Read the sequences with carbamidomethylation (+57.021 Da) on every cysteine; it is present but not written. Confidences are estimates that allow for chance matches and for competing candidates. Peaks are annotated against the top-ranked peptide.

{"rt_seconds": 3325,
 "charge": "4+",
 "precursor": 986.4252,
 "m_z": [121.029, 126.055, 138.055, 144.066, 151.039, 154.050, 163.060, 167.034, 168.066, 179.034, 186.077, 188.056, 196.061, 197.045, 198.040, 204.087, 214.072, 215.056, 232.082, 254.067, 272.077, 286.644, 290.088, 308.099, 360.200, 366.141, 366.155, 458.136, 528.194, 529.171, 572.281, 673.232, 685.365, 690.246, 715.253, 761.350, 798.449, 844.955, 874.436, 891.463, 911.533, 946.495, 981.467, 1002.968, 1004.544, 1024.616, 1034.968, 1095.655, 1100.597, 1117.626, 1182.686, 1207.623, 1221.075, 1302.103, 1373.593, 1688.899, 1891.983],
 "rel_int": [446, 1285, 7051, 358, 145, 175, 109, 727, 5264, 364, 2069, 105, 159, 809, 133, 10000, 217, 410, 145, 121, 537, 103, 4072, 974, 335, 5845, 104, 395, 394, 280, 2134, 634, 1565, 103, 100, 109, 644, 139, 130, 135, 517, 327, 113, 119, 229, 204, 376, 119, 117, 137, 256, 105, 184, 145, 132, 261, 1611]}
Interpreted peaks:
y3	360.200
y5	572.281
y5 2+	286.644
y6	685.365
y7	798.449
y8	911.533
y9	1024.616
y10	1095.655
y11	1182.686
b9	891.463
b10	1004.544
b11	1117.626
b8-NH3	761.350
b9-NH3	874.436
b11-NH3	1100.597
ox HexNAc fragment	138.055
ox HexNAc fragment	144.066
ox HexNAc-2H2O	168.066
ox HexNAc-H2O	186.077
ox HexNAc	204.087
ox NeuGc-H2O	290.088
ox NeuGc	308.099
ox HexHexNAc	366.141
ox Hex2HexNAc	528.194
Y0 2+	844.955
Y1 2+	946.495
Y0	1688.899
Y1	1891.983
Candidates:
- YTGN(HexNAc4Hex7NeuGc1)ASALLILPDQGR	90%
Modifications: an N-glycan of composition HexNAc4Hex7NeuGc1 on N4; Molecular formula: C159H260N26O88; Monoisotopic mass: 3941.6669 Da; Precursor mass error: +1.2 ppm; Bond coverage: 8 of 15; Order not fixed by the main ion series: Y1-A5, P12-D13, Q14-R16

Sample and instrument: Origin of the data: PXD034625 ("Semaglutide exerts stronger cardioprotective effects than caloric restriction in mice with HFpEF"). Source species: Mus musculus. Sample conditions: material: blood plasma. Protease: trypsin. The spectra were recorded with HCD fragmentation.